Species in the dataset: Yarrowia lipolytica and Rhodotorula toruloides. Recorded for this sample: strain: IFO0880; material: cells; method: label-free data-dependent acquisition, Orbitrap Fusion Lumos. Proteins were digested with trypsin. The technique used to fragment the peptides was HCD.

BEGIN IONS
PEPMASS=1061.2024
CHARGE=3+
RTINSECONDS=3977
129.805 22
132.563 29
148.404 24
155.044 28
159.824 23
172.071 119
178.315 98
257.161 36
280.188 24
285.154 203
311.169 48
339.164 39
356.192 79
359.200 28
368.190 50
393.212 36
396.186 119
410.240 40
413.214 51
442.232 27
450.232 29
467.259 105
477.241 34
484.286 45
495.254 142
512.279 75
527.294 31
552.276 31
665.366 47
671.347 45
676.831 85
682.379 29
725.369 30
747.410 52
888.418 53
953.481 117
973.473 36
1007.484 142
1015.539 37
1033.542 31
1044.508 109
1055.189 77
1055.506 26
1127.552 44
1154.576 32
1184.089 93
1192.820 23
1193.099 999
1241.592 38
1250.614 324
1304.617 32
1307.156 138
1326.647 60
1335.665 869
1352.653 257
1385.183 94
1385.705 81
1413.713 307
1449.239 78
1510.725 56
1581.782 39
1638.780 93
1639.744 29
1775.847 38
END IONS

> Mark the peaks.
  155.044 b(2)-17
  172.071 b(2)
  257.161 a(3)
  285.154 b(3)
  339.164 b(4)-17
  356.192 b(4)
  359.200 y(3)
  396.186 b(5)-17
  413.214 b(5)
  477.241 y(11)(2+)
  484.286 a(6)
  495.254 b(6)-17
  512.279 b(6)
  527.294 y(5)
  552.276 b(7)-17
  665.366 b(8)-17
  671.347 y(7)
  676.831 y(16)(2+)
  682.379 b(8)
  725.369 y(8)-17
  888.418 y(21)(2+)
  953.481 y(11)
  973.473 y(23)(2+)
  1044.508 y(25)(2+)
  1055.189 precursor-18(3+)
  1127.552 y(13)
  1154.576 b(27)-18(2+)
  1184.089 y(28)-18(2+)
  1193.099 y(28)(2+)
  1241.592 y(29)-18(2+)
  1250.614 y(29)(2+)
  1307.156 y(30)(2+)
  1326.647 y(31)-18(2+)
  1335.665 y(31)(2+)
  1352.653 y(16)
  1385.183 y(32)(2+)
  1413.713 y(33)(2+)
  1449.239 y(34)(2+)
  1510.725 y(18)
  1581.782 y(19)
  1638.780 y(20)
  1775.847 y(21)

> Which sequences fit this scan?
GNLAGVGLDPSIAAGLHGAGTPGASSPGGAGSPAPSR - very high, 98%